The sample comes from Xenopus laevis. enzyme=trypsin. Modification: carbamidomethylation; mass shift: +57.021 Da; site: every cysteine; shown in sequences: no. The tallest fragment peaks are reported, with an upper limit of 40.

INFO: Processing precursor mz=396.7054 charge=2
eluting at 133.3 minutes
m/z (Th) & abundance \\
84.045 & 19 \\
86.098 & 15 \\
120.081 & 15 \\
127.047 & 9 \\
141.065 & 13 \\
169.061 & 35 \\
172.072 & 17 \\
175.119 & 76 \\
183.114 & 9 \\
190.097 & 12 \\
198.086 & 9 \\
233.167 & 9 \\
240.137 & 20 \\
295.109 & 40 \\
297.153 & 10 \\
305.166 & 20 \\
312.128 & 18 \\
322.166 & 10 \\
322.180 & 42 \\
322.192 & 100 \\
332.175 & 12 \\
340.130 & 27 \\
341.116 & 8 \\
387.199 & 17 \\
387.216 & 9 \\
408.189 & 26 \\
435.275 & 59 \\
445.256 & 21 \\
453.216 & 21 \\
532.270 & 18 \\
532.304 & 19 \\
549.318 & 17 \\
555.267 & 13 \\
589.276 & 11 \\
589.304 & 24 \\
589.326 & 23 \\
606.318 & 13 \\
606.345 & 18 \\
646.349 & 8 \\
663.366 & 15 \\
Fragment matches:
175.12	y(1) +R
322.19	y(2) +F
435.28	y(3) +L
549.32	y(4) +N
606.35	y(5) +G
663.37	y(6) +G
332.18	y(6)++
305.17	y(2)-NH3
532.30	y(4)-NH3
589.30	y(5)-NH3
646.35	y(6)-NH3
169.06	b(2)-H2O
340.13	b(4)-H2O
341.12	b(4)-NH3
453.22	b(5)-H2O
172.07	internal GN
84.05	imm E-H2O
86.10	imm L/I
120.08	imm F
Likeliest peptide: EGGNLFR 0.98
Modified residues: none
Calculated mass: 791.3926 Da
Error: +4.6 ppm
Bonds covered: 6 of 6
Measured neutral mass: 791.396 Da